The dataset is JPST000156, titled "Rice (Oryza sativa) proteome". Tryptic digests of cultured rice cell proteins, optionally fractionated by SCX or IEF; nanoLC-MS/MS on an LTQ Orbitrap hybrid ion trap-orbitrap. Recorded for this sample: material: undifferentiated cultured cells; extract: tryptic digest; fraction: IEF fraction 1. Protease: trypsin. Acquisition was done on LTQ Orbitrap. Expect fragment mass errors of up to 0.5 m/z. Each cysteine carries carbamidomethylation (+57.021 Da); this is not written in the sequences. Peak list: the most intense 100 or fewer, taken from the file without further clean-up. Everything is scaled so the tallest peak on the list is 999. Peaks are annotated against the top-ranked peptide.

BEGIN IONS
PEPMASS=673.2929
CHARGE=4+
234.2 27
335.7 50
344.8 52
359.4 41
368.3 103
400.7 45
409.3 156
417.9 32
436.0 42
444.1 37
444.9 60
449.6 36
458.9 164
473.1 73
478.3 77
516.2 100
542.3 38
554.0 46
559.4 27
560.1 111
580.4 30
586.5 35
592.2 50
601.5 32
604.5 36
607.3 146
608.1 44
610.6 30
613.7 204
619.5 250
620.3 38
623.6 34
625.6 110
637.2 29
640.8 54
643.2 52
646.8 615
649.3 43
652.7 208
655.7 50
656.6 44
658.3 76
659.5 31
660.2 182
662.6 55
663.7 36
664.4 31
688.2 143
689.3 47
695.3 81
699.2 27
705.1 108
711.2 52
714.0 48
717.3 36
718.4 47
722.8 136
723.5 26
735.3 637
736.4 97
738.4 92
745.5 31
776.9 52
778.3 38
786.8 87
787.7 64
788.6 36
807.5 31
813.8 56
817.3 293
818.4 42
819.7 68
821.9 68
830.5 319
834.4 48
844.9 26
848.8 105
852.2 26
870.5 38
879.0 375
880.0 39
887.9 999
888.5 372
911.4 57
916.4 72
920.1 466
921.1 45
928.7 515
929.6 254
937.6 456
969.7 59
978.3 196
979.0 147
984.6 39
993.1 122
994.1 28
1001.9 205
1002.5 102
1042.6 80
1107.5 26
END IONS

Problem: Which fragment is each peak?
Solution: y5 = 607.3, y6 = 735.3, y6(2+) = 368.3, y7 = 834.4, y12(2+) = 722.8, y13(2+) = 786.8, y14(2+) = 830.5, y15(2+) = 887.9, y16(2+) = 937.6, y17(2+) = 1001.9, b5 = 473.1, b6 = 560.1, b8 = 817.3, b8(2+) = 409.3, b9 = 916.4, b9(2+) = 458.9, b10(2+) = 516.2, b17(2+) = 928.7, b18(2+) = 978.3, b18(3+) = 652.7, b19(3+) = 695.3, b20(3+) = 738.4, b17-H2O(2+) = 920.1, b7 or b13(2+) = 688.2, b23(3+) or y23-H2O(3+) = 848.8, y5 isotope = 608.1, y6 isotope = 736.4, b8 isotope = 818.4

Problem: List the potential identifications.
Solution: KASDASQEVDSQENHETVQEDESK
Confidence in the match: 99%
Other candidates: none close